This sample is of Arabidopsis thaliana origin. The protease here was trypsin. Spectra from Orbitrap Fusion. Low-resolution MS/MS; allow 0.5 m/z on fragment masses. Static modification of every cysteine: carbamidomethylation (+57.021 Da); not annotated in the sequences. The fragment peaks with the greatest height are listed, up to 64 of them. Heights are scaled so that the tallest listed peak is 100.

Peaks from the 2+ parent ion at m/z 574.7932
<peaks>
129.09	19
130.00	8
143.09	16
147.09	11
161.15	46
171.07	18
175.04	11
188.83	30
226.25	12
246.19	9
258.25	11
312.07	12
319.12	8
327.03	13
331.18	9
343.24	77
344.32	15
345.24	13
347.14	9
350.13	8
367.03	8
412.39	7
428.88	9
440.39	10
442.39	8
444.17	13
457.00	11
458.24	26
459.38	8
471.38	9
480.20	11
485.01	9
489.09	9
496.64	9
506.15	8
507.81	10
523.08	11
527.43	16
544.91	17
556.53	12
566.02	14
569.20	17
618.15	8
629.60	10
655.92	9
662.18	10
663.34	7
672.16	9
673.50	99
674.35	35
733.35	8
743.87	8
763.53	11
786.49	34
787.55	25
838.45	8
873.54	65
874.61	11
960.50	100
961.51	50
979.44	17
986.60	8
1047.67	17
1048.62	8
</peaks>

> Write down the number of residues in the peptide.
The peptide has 11 residues.

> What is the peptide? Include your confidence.
TSSSISQDPVK 0.99

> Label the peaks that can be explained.
y1-H2O (129.09) | y1 (147.09) | a2 (161.15) | b2-H2O (171.07) | y2 (246.19) | y3 (343.24) | y4 (458.24) | y4 13C (459.38) | prec-H2O++ (566.02) | y6 (673.50) | y6 13C (674.35) | y7 (786.49) | y8 (873.54) | y8 13C (874.61) | y9 (960.50) | y9 13C (961.51) | y10 (1047.67) | y10 13C (1048.62)

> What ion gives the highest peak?
What appears at m/z 960.50 is y9, namely the last 9 residues (SSISQDPVK), charge 1+.

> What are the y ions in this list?
y1, y2, y3, y4, y6, y7, y8, y9 and y10.

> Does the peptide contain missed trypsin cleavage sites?
Zero.

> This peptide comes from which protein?
Glyoxysomal processing protease, glyoxysomal (DEG15, Q8VZD4), residues 93 to 103 (shared; other genes: 2).